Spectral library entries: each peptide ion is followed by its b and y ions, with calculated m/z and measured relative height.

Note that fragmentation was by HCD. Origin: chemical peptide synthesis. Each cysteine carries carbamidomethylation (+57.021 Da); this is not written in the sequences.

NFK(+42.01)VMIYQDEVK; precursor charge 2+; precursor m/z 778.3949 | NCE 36
1) 1294.67 ... 60 y10+
2) 1124.57 ... 250 y9+
3) 1025.50 ... 410 y8+
4) 894.46 ... 200 y7+
5) 781.37 ... 400 y6+
6) 662.33 ... 10 b5+
7) 618.31 ... 150 y5+
8) 531.29 ... 80 b4+
9) 490.25 ... 270 y4+
10) 432.22 ... 1000 b3+
11) 375.22 ... 70 y3+
12) 262.12 ... 130 b2+
13) 246.18 ... 130 y2+
14) 147.11 ... 120 y1+

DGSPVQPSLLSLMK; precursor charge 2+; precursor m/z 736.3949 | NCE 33
1) 1212.70 ... 100 y11+
2) 1115.65 ... 90 y10+
3) 1016.58 ... 190 y9+
4) 888.52 ... 1000 y8+
5) 791.47 ... 50 y7+
6) 704.44 ... 30 y6+
7) 650.37 ... 20 y12++
8) 606.85 ... 240 y11++
9) 591.35 ... 70 y5+
10) 584.27 ... 60 b6+
11) 508.79 ... 20 y9++
12) 478.27 ... 140 y4+
13) 456.21 ... 90 b5+
14) 444.76 ... 10 y8++
15) 391.24 ... 30 y3+
16) 357.14 ... 50 b4+
17) 278.15 ... 50 y2+
18) 260.09 ... 70 b3+
19) 173.06 ... 60 b2+
20) 147.11 ... 80 y1+

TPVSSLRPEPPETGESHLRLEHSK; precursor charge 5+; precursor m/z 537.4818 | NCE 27
1) 1092.57 ... 10 b20++
2) 967.52 ... 70 b9+
3) 861.45 ... 230 y23+++
4) 858.94 ... 30 y15++
5) 810.41 ... 170 y14++
6) 796.08 ... 200 y21+++
7) 769.43 ... 40 y6+
8) 767.06 ... 80 y20+++
9) 761.88 ... 160 y13++
10) 738.05 ... 20 y19+++
11) 724.87 ... 10 b14++
12) 700.36 ... 30 y18+++
13) 697.36 ... 1000 y12++
14) 696.36 ... 20 b13++
15) 648.33 ... 50 y17+++
16) 646.84 ... 880 y11++
17) 645.84 ... 280 b12++
18) 618.33 ... 180 y10++
19) 613.33 ... 50 y5+
20) 581.32 ... 60 b11++
21) 572.96 ... 140 y15+++
22) 553.81 ... 250 y9++
23) 540.61 ... 60 y14+++
24) 532.79 ... 710 b10++
25) 484.26 ... 650 b9++
26) 465.24 ... 310 y12+++
27) 441.76 ... 20 y7++
28) 431.56 ... 110 y11+++
29) 385.21 ... 40 b4+
30) 371.22 ... 40 b7++
31) 369.54 ... 50 y9+++
32) 340.53 ... 30 y8+++
33) 298.18 ... 90 b3+
34) 234.14 ... 40 y2+
35) 199.11 ... 200 b2+
36) 147.11 ... 50 y1+

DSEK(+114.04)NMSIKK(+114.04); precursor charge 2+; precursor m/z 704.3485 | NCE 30
1) 1147.54 ... 80 b9+
2) 1076.59 ... 230 y7+
3) 1019.45 ... 130 b8+
4) 906.36 ... 50 b7+
5) 834.45 ... 850 y6+
6) 819.33 ... 140 b6+
7) 720.41 ... 520 y5+
8) 688.29 ... 70 b5+
9) 646.84 ... 270 y9++
10) 603.32 ... 130 y8++
11) 589.37 ... 640 y4+
12) 574.25 ... 200 b4+
13) 538.80 ... 320 y7++
14) 502.33 ... 220 y3+
15) 389.25 ... 1000 y2+
16) 261.16 ... 740 y1+
17) 203.07 ... 80 b2+

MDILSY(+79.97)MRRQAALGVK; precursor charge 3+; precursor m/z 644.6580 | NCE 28
1) 900.96 ... 690 y15++
2) 893.43 ... 470 b15++
3) 843.90 ... 340 b14++
4) 843.45 ... 490 y14++
5) 815.39 ... 30 b13++
6) 786.91 ... 1000 y13++
7) 730.37 ... 920 y12++
8) 686.85 ... 120 y11++
9) 565.33 ... 60 y10++
10) 360.16 ... 230 b3+
11) 247.07 ... 340 b2+
12) 244.17 ... 20 y5++
13) 147.11 ... 200 y1+

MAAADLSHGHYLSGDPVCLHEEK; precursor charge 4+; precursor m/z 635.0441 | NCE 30
1) 1383.66 ... 30 y12+
2) 1270.57 ... 210 y11+
3) 1183.54 ... 140 y10+
4) 1132.52 ... 50 y20++
5) 1126.52 ... 50 y9+
6) 1097.01 ... 60 y19++
7) 1039.49 ... 40 y18++
8) 1011.49 ... 500 y8+
9) 991.44 ... 40 b10+
10) 982.95 ... 90 y17++
11) 939.43 ... 60 y16++
12) 914.44 ... 140 y7+
13) 870.90 ... 70 y15++
14) 861.90 ... 30 b17++
15) 842.39 ... 20 y14++
16) 815.37 ... 560 y6+
17) 812.36 ... 50 b16++
18) 802.71 ... 190 y22+++
19) 797.36 ... 60 b8+
20) 779.03 ... 320 y21+++
21) 773.86 ... 30 y13++
22) 763.84 ... 400 b15++
23) 755.35 ... 230 y20+++
24) 754.67 ... 10 b21+++
25) 731.67 ... 160 y19+++
26) 693.33 ... 80 y18+++
27) 692.33 ... 50 y12++
28) 677.81 ... 10 b13++
29) 655.64 ... 40 y17+++
30) 655.34 ... 130 y5+
31) 635.79 ... 170 y11++
32) 634.30 ... 50 b12++
33) 628.28 ... 20 b18+++
34) 626.62 ... 10 y16+++
35) 592.27 ... 90 y10++
36) 577.76 ... 70 b11++
37) 563.76 ... 90 y9++
38) 542.26 ... 250 y4+
39) 509.56 ... 30 b15+++
40) 506.25 ... 1000 y8++
41) 496.22 ... 60 b10++
42) 460.19 ... 30 b5+
43) 457.72 ... 10 y7++
44) 408.19 ... 80 y6++
45) 405.20 ... 80 y3+
46) 395.19 ... 50 y10+++
47) 345.16 ... 10 b4+
48) 276.16 ... 80 y2+
49) 274.12 ... 260 b3+
50) 203.08 ... 530 b2+
51) 147.11 ... 80 y1+

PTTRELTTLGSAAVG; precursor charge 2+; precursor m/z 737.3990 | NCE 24
1) 1299.69 ... 140 b13+
2) 1228.65 ... 70 b12+
3) 1157.62 ... 40 b11+
4) 1070.58 ... 40 b10+
5) 1013.56 ... 130 b9+
6) 900.48 ... 60 b8+
7) 799.43 ... 70 b7+
8) 699.88 ... 270 b14++
9) 698.38 ... 60 b6+
10) 675.37 ... 10 y8+
11) 650.35 ... 1000 b13++
12) 614.83 ... 450 b12++
13) 587.82 ... 20 y12++
14) 585.30 ... 30 b5+
15) 579.31 ... 200 b11++
16) 574.32 ... 20 y7+
17) 535.80 ... 100 b10++
18) 507.28 ... 60 b9++
19) 461.24 ... 30 y6+
20) 456.26 ... 20 b4+
21) 450.74 ... 30 b8++
22) 400.22 ... 20 b7++
23) 317.18 ... 20 y4+
24) 246.14 ... 40 y3+
25) 199.11 ... 10 b2+
26) 175.11 ... 90 y2+

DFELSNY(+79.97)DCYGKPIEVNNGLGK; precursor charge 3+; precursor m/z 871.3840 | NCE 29
1) 1225.69 ... 140 y12+
2) 1111.00 ... 220 y19++
3) 1054.46 ... 830 y18++
4) 1040.57 ... 960 y10+
5) 1010.95 ... 250 y17++
6) 953.92 ... 190 y16++
7) 832.41 ... 90 y15++
8) 830.44 ... 190 y8+
9) 774.90 ... 120 y14++
10) 701.39 ... 220 y7+
11) 694.88 ... 80 y13++
12) 613.35 ... 90 y12++
13) 602.33 ... 240 y6+
14) 520.79 ... 80 y10++
15) 505.23 ... 70 b4+
16) 488.28 ... 100 y5+
17) 392.15 ... 1000 b3+
18) 374.24 ... 150 y4+
19) 263.10 ... 930 b2+
20) 204.13 ... 190 y2+
21) 147.11 ... 70 y1+

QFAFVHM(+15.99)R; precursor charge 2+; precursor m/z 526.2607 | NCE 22
1) 923.46 ... 60 y7+
2) 776.39 ... 1000 y6+
3) 730.37 ... 70 b6+
4) 705.35 ... 640 y5+
5) 593.31 ... 60 b5+
6) 558.28 ... 490 y4+
7) 462.23 ... 280 y7++
8) 459.21 ... 710 y3+
9) 388.70 ... 360 y6++
10) 353.18 ... 200 y5++
11) 347.17 ... 350 b3+
12) 322.15 ... 240 y2+
13) 276.13 ... 560 b2+
14) 175.12 ... 80 y1+

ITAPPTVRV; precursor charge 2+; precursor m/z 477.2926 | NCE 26
1) 840.49 ... 160 y8+
2) 739.45 ... 400 y7+
3) 668.41 ... 480 y6+
4) 571.36 ... 290 y5+
5) 474.30 ... 10 y4+
6) 370.23 ... 120 y7++
7) 334.71 ... 1000 y6++
8) 286.18 ... 50 b3+
9) 215.14 ... 150 b2+

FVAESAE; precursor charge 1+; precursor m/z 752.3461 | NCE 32
1) 534.26 ... 90 b5+
2) 506.21 ... 90 y5+
3) 447.22 ... 120 b4+
4) 318.18 ... 650 b3+
5) 306.13 ... 210 y3+
6) 247.14 ... 1000 b2+
7) 219.10 ... 240 y2+
8) 148.06 ... 310 y1+

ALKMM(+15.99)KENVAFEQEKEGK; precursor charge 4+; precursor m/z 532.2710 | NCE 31
1) 1065.52 ... 136 y9+
2) 994.48 ... 205 y8+
3) 907.43 ... 45 y15++
4) 848.44 ... 114 b7+
5) 847.42 ... 205 y7+
6) 841.91 ... 45 y14++
7) 833.40 ... 45 b14++
8) 768.88 ... 91 b13++
9) 768.39 ... 114 y13++
10) 719.39 ... 114 b6+
11) 718.37 ... 205 y6+
12) 704.85 ... 136 b12++
13) 704.34 ... 114 y12++
14) 685.68 ... 68 y17+++
15) 647.99 ... 614 y16+++
16) 641.65 ... 45 b16+++
17) 640.33 ... 250 b11++
18) 639.82 ... 182 y11++
19) 605.29 ... 364 y15+++
20) 591.30 ... 159 b5+
21) 590.31 ... 273 y5+
22) 582.80 ... 114 y10++
23) 566.80 ... 205 b10++
24) 561.61 ... 91 y14+++
25) 533.26 ... 1000 y9++
26) 531.28 ... 159 b9++
27) 512.92 ... 23 b13+++
28) 497.75 ... 364 y8++
29) 481.74 ... 114 b8++
30) 470.24 ... 159 b12+++
31) 461.27 ... 205 y4+
32) 444.26 ... 114 b4+
33) 424.72 ... 114 b7++
34) 424.21 ... 91 y7++
35) 360.20 ... 45 b6++
36) 359.69 ... 68 y6++
37) 333.18 ... 136 y3+
38) 313.22 ... 45 b3+
39) 240.13 ... 91 y6+++
40) 231.14 ... 23 y4++
41) 204.13 ... 409 y2+
42) 185.13 ... 273 b2+
43) 147.11 ... 182 y1+